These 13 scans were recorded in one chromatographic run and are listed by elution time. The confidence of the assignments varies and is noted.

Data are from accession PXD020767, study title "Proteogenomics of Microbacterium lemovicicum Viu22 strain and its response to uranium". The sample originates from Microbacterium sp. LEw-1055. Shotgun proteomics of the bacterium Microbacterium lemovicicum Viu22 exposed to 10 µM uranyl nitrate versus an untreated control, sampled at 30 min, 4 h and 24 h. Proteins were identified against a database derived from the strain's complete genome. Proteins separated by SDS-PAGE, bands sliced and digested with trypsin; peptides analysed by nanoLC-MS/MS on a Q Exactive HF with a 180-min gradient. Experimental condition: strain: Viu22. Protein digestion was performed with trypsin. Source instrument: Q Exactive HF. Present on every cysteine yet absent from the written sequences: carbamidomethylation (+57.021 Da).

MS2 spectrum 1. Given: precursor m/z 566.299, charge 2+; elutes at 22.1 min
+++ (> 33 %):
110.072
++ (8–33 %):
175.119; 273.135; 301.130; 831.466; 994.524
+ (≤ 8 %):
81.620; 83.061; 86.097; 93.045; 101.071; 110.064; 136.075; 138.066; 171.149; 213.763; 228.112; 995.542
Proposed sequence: HYSLQQTVR
Estimated probability: 0.90
Modified residues: none
Calculated mass: 1130.5833 Da
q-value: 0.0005
Matched peaks: [(110.072, "H immonium"), (273.135, "a2"), (301.130, "b2"), (831.466, "y7"), (175.119, "y1"), (994.524, "y8"), (86.097, "L/I immonium"), (101.071, "Q immonium"), (136.075, "Y immonium")]

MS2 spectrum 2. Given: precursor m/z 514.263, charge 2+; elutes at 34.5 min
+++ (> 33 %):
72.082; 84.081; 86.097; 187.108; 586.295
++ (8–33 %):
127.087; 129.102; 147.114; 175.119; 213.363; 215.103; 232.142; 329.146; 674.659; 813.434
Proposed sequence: DVGGLPAGEGR
Estimated probability: 0.99
Modified residues: none
Calculated mass: 1026.5094 Da
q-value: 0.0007
Matched peaks: [(187.108, "a2"), (586.295, "y6"), (86.097, "L/I immonium"), (72.082, "V immonium"), (175.119, "y1"), (232.142, "y2"), (329.146, "b4"), (215.103, "b2")]

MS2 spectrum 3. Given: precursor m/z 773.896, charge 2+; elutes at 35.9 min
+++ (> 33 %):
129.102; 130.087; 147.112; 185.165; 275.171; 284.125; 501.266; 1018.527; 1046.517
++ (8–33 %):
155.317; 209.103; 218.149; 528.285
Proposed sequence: LVDDYRGAGVPEGAK
Estimated probability: 0.90
Modified residues: none
Calculated mass: 1545.7787 Da
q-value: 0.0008
Matched peaks: [(1046.517, "b10"), (501.266, "y5"), (129.102, "y1-H2O"), (1018.527, "a10"), (275.171, "y3"), (130.087, "y1-NH3"), (284.125, "internal PEG"), (185.165, "a2"), (147.112, "y1"), (218.149, "y2")]

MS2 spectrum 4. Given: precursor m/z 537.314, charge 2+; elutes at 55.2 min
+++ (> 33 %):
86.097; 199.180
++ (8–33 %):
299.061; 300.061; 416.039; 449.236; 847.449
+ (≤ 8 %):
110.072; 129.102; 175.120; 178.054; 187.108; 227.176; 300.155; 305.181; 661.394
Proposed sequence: LLGELVSGGTK
Estimated probability: 0.90
Modified residues: none
Calculated mass: 1072.6128 Da
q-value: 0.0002
Matched peaks: [(86.097, "L/I immonium"), (199.180, "a2"), (449.236, "y5"), (847.449, "y9"), (129.102, "y1-H2O"), (187.108, "internal VS"), (300.155, "internal LGE"), (305.181, "y3"), (661.394, "y7"), (227.176, "b2")]

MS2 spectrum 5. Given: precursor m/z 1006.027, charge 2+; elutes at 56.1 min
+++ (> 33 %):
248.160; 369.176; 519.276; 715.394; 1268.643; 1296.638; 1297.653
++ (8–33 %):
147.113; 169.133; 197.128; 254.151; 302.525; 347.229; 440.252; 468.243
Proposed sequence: GQEVRDTGGPISVPVGDVTK
Estimated probability: 0.45
Other candidates: GQDVRDTGGPITVPVGDVTK (0.45)
The evidence is split between these peptides.
Matched peaks for the leading candidate: [(715.394, "y7"), (248.160, "y2"), (369.176, "internal PVGD"), (519.276, "y5"), (1296.638, "b13"), (197.128, "internal VP"), (347.229, "y3"), (147.113, "y1"), (468.243, "internal PVGDV"), (169.133, "internal VP-CO"), (254.151, "internal PVG")]

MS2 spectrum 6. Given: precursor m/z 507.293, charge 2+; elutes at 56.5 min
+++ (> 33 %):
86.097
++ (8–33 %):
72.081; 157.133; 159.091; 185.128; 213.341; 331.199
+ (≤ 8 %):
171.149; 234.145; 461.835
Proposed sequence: IAVVWNPSK
Estimated probability: 0.90
Modified residues: none
Calculated mass: 1012.5706 Da
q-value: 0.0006
Matched peaks: [(86.097, "L/I immonium"), (185.128, "b2"), (72.081, "V immonium"), (331.199, "y3"), (157.133, "a2"), (159.091, "W immonium"), (234.145, "y2")]

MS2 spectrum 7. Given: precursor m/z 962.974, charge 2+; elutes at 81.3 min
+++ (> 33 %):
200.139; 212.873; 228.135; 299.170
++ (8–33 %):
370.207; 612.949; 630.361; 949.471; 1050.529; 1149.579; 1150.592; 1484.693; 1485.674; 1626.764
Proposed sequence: NLAAAGYDVTGFDVSPTAR
Estimated probability: 0.90
Modified residues: none
Calculated mass: 1923.9327 Da
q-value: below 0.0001
Matched peaks: [(228.135, "b2"), (200.139, "a2"), (299.170, "b3"), (1050.529, "y10"), (370.207, "b4"), (1484.693, "y14"), (1150.592, "y11 M+1"), (1626.764, "y16"), (1149.579, "y11"), (630.361, "y6"), (949.471, "y9")]

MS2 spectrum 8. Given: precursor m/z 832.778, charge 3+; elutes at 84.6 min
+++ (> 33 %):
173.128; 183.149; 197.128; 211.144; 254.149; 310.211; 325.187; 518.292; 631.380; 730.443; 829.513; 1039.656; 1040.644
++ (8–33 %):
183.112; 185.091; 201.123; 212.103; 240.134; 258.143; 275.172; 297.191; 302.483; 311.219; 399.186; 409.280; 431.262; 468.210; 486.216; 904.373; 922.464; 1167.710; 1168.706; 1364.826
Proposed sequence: VTSDSSPTEASAPVGAPLVVISGVQK
Estimated probability: 0.90
Modified residues: none
Calculated mass: 2495.3119 Da
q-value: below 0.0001
Matched peaks: [(1039.656, "y10"), (254.149, "internal PVG"), (211.144, "internal PL"), (183.149, "internal PL-CO"), (310.211, "internal PLV"), (518.292, "y5"), (730.443, "y7"), (829.513, "y8"), (325.187, "internal APVG"), (631.380, "y6"), (197.128, "internal PV"), (173.128, "a2"), (431.262, "y4"), (201.123, "b2"), (1168.706, "y12 M+1"), (258.143, "y2-NH3"), (486.216, "internal PTEAS"), (409.280, "internal PLVV"), (1167.710, "y12"), (275.172, "y2"), (185.091, "internal SP"), (183.112, "b2-H2O"), (399.186, "internal PTEA")]

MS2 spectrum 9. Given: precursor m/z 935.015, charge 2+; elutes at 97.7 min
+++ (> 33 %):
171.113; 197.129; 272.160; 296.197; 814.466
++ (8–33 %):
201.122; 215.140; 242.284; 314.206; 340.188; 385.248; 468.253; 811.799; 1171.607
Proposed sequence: ITVAVDVDELPLEQVTK
Estimated probability: 0.90
Modified residues: none
Calculated mass: 1868.0143 Da
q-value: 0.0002
Matched peaks: [(197.129, "b2-H2O"), (296.197, "b3-H2O"), (814.466, "y7"), (272.160, "internal TVA"), (171.113, "internal VA"), (215.140, "b2"), (1171.607, "y10"), (201.122, "internal TV"), (314.206, "b3"), (340.188, "internal ELP"), (385.248, "b4")]

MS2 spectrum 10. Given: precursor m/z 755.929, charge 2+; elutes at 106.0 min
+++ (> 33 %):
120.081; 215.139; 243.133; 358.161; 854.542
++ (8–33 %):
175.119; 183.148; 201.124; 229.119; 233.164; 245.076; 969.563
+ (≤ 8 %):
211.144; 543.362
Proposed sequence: LEDLADPLTLALAR
Estimated probability: 0.90
Modified residues: none
Calculated mass: 1509.8403 Da
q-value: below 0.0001
Matched peaks: [(854.542, "y8"), (358.161, "b3"), (215.139, "a2"), (243.133, "b2"), (175.119, "y1"), (201.124, "internal DL-CO"), (969.563, "y9"), (183.148, "internal PL-CO"), (229.119, "internal DL"), (245.076, "internal ED"), (211.144, "internal PL"), (543.362, "y5")]

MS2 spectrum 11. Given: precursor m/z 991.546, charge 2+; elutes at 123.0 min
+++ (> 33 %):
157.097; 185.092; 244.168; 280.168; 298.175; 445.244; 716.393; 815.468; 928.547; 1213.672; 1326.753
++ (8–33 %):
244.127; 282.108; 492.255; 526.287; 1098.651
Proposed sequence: SGVDPSLIDAVLVATVSNPK
Estimated probability: 0.90
Modified residues: none
Calculated mass: 1981.0732 Da
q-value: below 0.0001
Matched peaks: [(1213.672, "y12"), (298.175, "internal PSL"), (716.393, "y7"), (1326.753, "y13"), (928.547, "y9"), (185.092, "internal PS"), (815.468, "y8"), (445.244, "y4"), (280.168, "internal PSL-H2O"), (244.168, "y2"), (157.097, "internal GV"), (1098.651, "y11"), (244.127, "b3"), (526.287, "internal PSLID")]

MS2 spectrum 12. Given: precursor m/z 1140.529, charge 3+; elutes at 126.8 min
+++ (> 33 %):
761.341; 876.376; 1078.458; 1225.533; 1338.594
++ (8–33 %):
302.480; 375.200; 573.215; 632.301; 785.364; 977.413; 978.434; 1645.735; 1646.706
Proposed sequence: VADEDAAITLANDTGFGLGSYIFTTDEEQAER
Estimated probability: 0.90
Modified residues: none
Calculated mass: 3418.5689 Da
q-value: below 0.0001
Matched peaks: [(1225.533, "y10"), (1078.458, "y9"), (1338.594, "y11"), (761.341, "y6"), (876.376, "y7"), (1645.735, "y14"), (375.200, "y3"), (977.413, "y8"), (632.301, "y5"), (785.364, "b8")]

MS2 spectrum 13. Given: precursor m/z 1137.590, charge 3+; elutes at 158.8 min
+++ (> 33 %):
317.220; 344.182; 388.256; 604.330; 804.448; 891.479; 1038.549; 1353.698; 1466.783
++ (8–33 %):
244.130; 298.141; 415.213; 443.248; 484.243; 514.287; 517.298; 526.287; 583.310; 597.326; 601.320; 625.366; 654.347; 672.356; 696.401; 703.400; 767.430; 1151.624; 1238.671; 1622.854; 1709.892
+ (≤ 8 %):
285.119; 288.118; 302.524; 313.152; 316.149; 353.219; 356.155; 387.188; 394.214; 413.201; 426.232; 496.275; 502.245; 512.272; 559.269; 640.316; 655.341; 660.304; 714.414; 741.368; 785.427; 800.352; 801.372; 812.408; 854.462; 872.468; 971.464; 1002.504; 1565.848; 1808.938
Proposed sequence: TELVASIASATGQSQSAVSGVLDSLFSTVSEAVAK
Estimated probability: 0.99
Modified residues: none
Calculated mass: 3409.7464 Da
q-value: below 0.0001
Matched peaks: [(1038.549, "y10"), (344.182, "b3"), (604.330, "y6"), (891.479, "y9"), (388.256, "y4"), (1353.698, "y13"), (1466.783, "y14"), (317.220, "y3"), (804.448, "y8"), (583.310, "b6-H2O"), (696.401, "b7-H2O"), (443.248, "b4"), (1709.892, "y17"), (1238.671, "y12"), (703.400, "y7"), (1151.624, "y11"), (517.298, "y5"), (244.130, "internal VSG"), (514.287, "b5"), (767.430, "b8-H2O"), (601.320, "b6"), (298.141, "internal LDS-H2O"), (1622.854, "y16"), (496.275, "b5-H2O"), (785.427, "b8"), (714.414, "b7"), (316.149, "internal LDS"), (1808.938, "y18"), (387.188, "internal VSEA"), (1565.848, "y15"), (854.462, "b9-H2O"), (394.214, "y8-NH3 2+"), (872.468, "b9"), (288.118, "internal SEA")]